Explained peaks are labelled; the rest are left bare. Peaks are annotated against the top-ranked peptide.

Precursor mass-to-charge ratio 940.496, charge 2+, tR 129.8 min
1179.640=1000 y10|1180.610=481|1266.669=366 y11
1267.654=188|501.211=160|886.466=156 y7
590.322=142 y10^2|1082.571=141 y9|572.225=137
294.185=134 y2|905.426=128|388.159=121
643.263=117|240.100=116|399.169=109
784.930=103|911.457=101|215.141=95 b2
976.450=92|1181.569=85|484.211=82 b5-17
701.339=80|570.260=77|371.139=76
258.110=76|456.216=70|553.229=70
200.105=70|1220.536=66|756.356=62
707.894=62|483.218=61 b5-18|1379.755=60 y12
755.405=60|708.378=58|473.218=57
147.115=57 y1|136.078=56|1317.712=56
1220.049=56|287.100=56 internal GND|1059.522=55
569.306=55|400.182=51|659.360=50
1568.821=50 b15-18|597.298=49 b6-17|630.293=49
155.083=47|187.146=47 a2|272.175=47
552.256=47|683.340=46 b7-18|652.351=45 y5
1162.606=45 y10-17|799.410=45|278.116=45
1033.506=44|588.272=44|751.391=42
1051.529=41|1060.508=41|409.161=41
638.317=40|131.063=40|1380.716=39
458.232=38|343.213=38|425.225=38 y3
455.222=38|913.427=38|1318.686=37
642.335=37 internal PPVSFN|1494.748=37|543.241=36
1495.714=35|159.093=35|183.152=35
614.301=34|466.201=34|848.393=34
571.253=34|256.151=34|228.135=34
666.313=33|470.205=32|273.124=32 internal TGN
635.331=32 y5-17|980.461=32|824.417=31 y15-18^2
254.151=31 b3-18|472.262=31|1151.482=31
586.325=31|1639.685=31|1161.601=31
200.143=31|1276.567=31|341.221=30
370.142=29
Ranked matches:
1) ITGNDLSPPVSFNLMFK	near certain
Chemical formula: C86H134N20O25S; Backbone bonds with an ion: 10 of 16; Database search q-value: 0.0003; Taxon: Homo sapiens; Precursor neutral mass: 1878.977 Da; Order taken from the database: I1-T2, G3-D5, P9-V10, S11-F12, N13-L14

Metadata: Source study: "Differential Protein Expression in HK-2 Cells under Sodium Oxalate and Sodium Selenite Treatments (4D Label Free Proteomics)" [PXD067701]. Sample organism: Homo sapiens. The proteins were cleaved with trypsin. Instrument used: Q Exactive. Fragmentation used: HCD.